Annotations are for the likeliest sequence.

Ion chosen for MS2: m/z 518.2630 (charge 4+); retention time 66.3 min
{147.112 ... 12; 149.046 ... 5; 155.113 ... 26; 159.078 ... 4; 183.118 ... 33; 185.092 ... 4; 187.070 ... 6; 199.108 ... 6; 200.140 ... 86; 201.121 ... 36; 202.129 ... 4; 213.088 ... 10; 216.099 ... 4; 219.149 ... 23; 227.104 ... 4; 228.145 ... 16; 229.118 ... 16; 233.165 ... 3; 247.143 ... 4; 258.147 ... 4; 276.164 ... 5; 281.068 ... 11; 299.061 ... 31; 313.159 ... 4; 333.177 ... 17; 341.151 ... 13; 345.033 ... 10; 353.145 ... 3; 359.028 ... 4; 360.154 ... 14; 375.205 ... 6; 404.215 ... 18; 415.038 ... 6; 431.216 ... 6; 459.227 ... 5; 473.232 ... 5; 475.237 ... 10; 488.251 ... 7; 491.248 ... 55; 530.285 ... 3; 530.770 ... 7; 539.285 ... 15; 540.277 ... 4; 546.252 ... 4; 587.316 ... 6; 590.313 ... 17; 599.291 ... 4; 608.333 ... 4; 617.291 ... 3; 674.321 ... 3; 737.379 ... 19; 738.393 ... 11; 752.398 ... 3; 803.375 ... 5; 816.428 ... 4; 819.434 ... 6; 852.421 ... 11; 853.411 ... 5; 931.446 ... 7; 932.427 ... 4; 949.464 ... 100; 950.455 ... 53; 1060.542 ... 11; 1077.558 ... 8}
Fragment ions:
y(1) +K 147.112
y(4)++ +EFK 276.164
y(5) +G 608.333
y(7) +PN 819.434
y(10) +PGS 1060.542
y(10)++ 530.770
b(2) +DL 229.118
b(12)-H2O++ 617.291
a(2) 201.121
Candidate: DLLPEGFTHPGSPNGEFKK
Confidence: 90%
Elemental formula: C94H140N24O29
Calculated mass: 2069.0218 Da
Error: +0.5 ppm
Matched intensity: 12%
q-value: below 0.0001
From protein: Isoleucine--tRNA ligase (ileS, Q04JB0)
Stretches of unproven order: D1-L2, L3-H9, P10-S12, P13-N14, E16-K18
Probably mixed in: NLFVKPDFVSAGEK [z=3] - y(3) 333.177, y(4) 404.215, y(5) 491.248, y(6) 590.313, y(7) 737.379, y(9) 949.464, y(10) 1077.558

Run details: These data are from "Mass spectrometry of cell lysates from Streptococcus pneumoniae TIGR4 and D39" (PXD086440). Species in the dataset: Streptococcus pneumoniae TIGR4 and Streptococcus pneumoniae D39. Sample details: strain: TIGR4; genotype: wild type; material: cell lysate; extract: size-exclusion fractions 4-5, >10 kDa, SDS-PAGE band. Proteins were digested with trypsin. Acquired on Q Exactive HF.